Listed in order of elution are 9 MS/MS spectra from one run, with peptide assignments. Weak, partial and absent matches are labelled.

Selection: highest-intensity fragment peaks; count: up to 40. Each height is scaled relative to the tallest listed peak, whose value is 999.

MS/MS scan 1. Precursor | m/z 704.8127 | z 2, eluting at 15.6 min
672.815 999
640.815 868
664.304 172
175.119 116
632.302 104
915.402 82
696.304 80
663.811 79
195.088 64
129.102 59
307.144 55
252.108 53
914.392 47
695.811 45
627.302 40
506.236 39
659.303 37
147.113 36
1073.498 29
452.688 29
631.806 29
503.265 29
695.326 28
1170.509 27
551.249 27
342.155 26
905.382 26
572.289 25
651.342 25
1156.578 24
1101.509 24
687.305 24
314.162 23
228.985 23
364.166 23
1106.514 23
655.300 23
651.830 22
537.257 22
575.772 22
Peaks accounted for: y1 175.119, b2 195.088, a3 314.162, b3 342.155, precursor-CH4SO++ 672.815, precursor-H2O++ 695.811, precursor-NH3++ 696.304, b11-CH4SO 1170.509
Rank 1: HGFM[+15.9949]GESMANRR
Conf.: 0.50
Lower-ranked matches: HGFMGESM[+15.9949]ANRR 0.40
Measured neutral mass: 1407.611 Da

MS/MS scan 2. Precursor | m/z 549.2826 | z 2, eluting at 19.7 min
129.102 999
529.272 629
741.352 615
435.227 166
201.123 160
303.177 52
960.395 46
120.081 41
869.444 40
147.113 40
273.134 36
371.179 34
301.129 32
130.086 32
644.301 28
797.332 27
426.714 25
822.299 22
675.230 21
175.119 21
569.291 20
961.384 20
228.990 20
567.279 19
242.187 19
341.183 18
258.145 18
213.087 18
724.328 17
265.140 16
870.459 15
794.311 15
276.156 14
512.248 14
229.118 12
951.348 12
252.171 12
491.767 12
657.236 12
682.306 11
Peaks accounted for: y1 175.119, a2 201.123, PD internal 213.087, b2 229.118, IK internal 242.187, y5++ 265.140, y3 303.177, KPD internal 341.183, y7++ 371.179, y8-NH3++ 426.714, y8++ 435.227, y9++ 491.767, y5-NH3 512.248, y5 529.272, b5 569.291, y6 644.301, y7-NH3 724.328, y7 741.352, y8 869.444
Rank 1: DIKPDPEAGR
Conf.: 0.99
Explained intensity: 57%
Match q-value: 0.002
Measured neutral mass: 1096.551 Da
Residues whose order the peaks leave open: P6-E7, A8-G9

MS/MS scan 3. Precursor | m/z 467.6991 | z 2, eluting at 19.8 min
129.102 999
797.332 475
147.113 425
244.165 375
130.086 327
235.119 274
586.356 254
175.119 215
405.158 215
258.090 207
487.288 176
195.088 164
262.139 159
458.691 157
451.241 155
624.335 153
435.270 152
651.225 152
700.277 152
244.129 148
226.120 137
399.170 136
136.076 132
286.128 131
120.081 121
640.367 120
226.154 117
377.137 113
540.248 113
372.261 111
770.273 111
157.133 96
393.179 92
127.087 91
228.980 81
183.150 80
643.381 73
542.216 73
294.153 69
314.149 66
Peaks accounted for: imm F 120.081, y1-H2O 129.102, y1-NH3 130.086, y1 147.113, b2 235.119, y2-H2O 244.129, y2 262.139, b3-H2O 377.137, y3 393.179, y6++ 399.170, PC[+57.0215]F internal 405.158, precursor-H2O++ 458.691, y4 540.248, b4 542.216, PC[+57.0215]FMD internal 651.225, y5 700.277, b6-H2O 770.273, y6 797.332
Rank 1: HPC[+57.0215]FMDK
Conf.: 0.99
Explained intensity: 57%
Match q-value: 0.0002
Measured neutral mass: 933.384 Da
Residues whose order the peaks leave open: none

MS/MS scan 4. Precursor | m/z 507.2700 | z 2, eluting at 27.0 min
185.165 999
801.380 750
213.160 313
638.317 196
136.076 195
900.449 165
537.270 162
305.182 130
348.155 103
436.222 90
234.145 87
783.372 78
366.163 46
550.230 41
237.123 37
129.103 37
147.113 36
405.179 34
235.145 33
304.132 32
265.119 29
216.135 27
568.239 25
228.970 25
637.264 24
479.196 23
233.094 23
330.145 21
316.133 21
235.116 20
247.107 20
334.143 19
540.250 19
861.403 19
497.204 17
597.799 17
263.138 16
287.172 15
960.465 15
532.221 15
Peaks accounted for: y1-H2O 129.103, imm Y 136.076, y1 147.113, a2 185.165, b2 213.160, y2-H2O 216.135, TM internal 233.094, y2 234.145, VY-CO internal 235.145, YT-CO internal 237.123, YT-H2O internal 247.107, VY internal 263.138, YT internal 265.119, y3-H2O 287.172, TMA internal 304.132, y3 305.182, TTM-H2O internal 316.133, TTM internal 334.143, YTT-H2O internal 348.155, YTT internal 366.163, TTMA internal 405.179, y4 436.222, YTTM internal 497.204, y5 537.270, y6 638.317, y7-H2O 783.372, y7 801.380, y8 900.449
Rank 1: IVYTTMASK
Conf.: 0.99
Explained intensity: 93%
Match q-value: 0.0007
Measured neutral mass: 1012.525 Da
Residues whose order the peaks leave open: none

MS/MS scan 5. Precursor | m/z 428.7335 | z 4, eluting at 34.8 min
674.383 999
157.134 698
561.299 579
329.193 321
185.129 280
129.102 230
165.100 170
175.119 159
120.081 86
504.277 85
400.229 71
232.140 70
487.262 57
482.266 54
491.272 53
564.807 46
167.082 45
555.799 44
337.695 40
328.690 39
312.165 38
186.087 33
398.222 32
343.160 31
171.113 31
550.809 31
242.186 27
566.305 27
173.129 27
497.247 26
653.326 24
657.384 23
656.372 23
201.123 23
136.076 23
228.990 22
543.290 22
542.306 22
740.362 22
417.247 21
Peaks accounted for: imm F 120.081, y3++ 165.100, y1 175.119, y2 232.140, b2 242.186, y3-NH3 312.165, y3 329.193, b7++ 398.222, y4 400.229, b9-H2O++ 482.266, y5 487.262, b9++ 491.272, b10-H2O++ 555.799, b10++ 564.807, y6-H2O 566.305
Rank 1: LKDSTIHVSFPSAPGR
Conf.: 0.99
Explained intensity: 27%
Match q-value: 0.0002
Measured neutral mass: 1710.905 Da
Residues whose order the peaks leave open: L1-K2, D3-H7, V8-S9

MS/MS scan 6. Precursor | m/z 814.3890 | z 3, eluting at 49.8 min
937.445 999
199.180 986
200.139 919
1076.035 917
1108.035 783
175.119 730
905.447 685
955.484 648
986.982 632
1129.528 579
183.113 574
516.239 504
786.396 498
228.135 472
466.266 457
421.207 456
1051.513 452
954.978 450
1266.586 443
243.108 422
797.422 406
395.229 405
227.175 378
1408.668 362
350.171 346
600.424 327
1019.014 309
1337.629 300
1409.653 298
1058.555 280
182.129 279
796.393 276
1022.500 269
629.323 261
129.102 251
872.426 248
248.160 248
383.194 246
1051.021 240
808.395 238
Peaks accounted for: y1 175.119, a2 200.139, b2 228.135, b4-NH3 383.194, y6 808.395, y9 1129.528, y10 1266.586, y11 1337.629, y12 1408.668
Rank 1: QVATSTAM[+15.9949]GAVAAHSAYNYLNER
Conf.: 0.90
Explained intensity: 23%
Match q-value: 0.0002
Measured neutral mass: 2440.145 Da
Residues whose order the peaks leave open: Q1-V2, A3-V11, S15-Y17, N18-E22

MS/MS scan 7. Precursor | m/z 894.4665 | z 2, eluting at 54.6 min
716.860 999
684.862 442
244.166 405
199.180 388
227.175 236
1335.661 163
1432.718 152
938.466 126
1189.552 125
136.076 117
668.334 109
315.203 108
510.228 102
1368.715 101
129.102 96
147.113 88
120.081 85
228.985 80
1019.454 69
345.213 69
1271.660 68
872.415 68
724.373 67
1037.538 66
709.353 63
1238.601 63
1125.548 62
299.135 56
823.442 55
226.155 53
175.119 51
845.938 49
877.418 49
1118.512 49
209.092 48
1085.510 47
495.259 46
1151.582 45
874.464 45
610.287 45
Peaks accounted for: y1-H2O 129.102, imm Y 136.076, y1 147.113, a2 199.180, y2-H2O 226.155, b2 227.175, y2 244.166, PSN internal 299.135, y3 315.203, PPSNV internal 495.259, PPSNVD internal 610.287, y12++ 668.334, y13-CH4SO++ 684.862, y13++ 716.860, y6 724.373, y7 823.442, y8-CH4SO 874.464, y8 938.466, y9 1037.538, y10 1151.582, y11 1238.601, y12-CH4SO 1271.660, y12 1335.661, y13-CH4SO 1368.715, y13 1432.718
Rank 1: LIEPPSNVDVYM[+15.9949]VAPK
Conf.: 0.99
Explained intensity: 80%
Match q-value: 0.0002
Measured neutral mass: 1786.918 Da
Residues whose order the peaks leave open: Y11-V13

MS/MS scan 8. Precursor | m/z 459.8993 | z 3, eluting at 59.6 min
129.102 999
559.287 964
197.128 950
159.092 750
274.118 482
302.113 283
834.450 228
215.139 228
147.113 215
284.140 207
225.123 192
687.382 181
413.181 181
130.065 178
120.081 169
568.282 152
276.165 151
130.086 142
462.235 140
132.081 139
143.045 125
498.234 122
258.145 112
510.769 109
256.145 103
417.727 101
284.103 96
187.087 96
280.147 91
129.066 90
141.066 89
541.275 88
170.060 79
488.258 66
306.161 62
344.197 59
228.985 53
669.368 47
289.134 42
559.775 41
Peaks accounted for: imm F 120.081, y1-H2O 129.102, y1-NH3 130.086, y1 147.113, imm W 159.092, a2 215.139, b2-H2O 225.123, PW-CO internal 256.145, y2-H2O 258.145, DW-CO internal 274.118, y4++ 280.147, PW internal 284.140, DW internal 302.113, y5++ 344.197, PWE internal 413.181, y6++ 417.727, y3 462.235, y7++ 510.769, y4-H2O 541.275, y4 559.287, y8-NH3++ 559.775, y8++ 568.282, y5-H2O 669.368, y5 687.382, y6 834.450
Rank 1: ELDWFKPWEK
Conf.: 0.80
Lower-ranked matches: EIDWFKPWEK 0.20
Measured neutral mass: 1376.676 Da

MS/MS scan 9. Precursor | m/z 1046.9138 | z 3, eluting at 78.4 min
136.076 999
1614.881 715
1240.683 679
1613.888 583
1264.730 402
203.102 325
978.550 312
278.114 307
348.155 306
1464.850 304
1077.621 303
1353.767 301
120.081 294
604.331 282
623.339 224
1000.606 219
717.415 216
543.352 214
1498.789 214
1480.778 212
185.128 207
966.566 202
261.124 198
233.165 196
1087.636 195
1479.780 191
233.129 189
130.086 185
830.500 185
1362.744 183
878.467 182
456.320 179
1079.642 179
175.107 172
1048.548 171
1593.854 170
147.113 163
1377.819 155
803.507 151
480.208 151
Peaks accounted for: imm F 120.081, y1-NH3 130.086, imm Y 136.076, y1 147.113, a2 233.165, y5 604.331, y6 717.415, y7 830.500, y9 1000.606, y10 1087.636, y13 1362.744, b13 1479.780, b13 M+1 1480.778
Rank 1: IFGYLDSVLDKEVILASSTSGLLITEVQK
Conf.: 0.90
Explained intensity: 32%
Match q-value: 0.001
Measured neutral mass: 3137.720 Da
Residues whose order the peaks leave open: I1-V13, I14-A16, S17-T19, G21-L22, T25-Q28

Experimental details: Experimental condition: organism: Metallosphaera javensis and Candidatus Micrarchaeota ARM-1; material: whole cells; treatment: co-culture with symbiont ARM-1. The proteins were cleaved with trypsin. Fragmentation was carried out by HCD, with Orbitrap Exploris 480 as the instrument.